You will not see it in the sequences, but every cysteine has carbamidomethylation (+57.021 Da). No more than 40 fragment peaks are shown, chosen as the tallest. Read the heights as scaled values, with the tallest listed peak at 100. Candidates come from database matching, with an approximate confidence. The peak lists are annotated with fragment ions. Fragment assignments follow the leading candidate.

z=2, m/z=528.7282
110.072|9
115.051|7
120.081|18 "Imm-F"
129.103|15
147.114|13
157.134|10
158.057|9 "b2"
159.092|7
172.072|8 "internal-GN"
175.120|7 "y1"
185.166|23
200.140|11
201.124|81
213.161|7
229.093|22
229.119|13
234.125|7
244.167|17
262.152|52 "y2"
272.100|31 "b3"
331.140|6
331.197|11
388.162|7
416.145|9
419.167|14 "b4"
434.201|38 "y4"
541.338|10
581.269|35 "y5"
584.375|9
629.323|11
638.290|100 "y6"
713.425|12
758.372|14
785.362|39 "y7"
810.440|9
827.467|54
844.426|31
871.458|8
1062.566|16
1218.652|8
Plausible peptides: {"(carb)-GGNFGFGDSR": "85%", "other": "15%"}
Modifications: carbamylation on the N-terminus | Formula: C44H61N15O16 | Precursor mass error: -0.2 ppm | Intensity explained: 43% | Bond coverage: 7 of 9 | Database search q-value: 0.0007 | Source protein: Heterogeneous nuclear ribonucleoproteins A2/B1 (HNRNPA2B1, P22626) | Residues: 204-213 | Residues whose order the peaks leave open: G1-G2, G7-D8

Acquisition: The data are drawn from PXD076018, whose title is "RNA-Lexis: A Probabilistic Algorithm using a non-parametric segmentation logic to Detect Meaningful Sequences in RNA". Sample from Homo sapiens. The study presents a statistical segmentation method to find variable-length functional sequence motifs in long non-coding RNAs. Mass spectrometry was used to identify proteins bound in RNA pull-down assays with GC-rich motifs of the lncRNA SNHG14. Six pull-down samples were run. Protease used: trypsin. These spectra were measured on Orbitrap Exploris 480. Note that fragments of known charge are reported as if singly charged.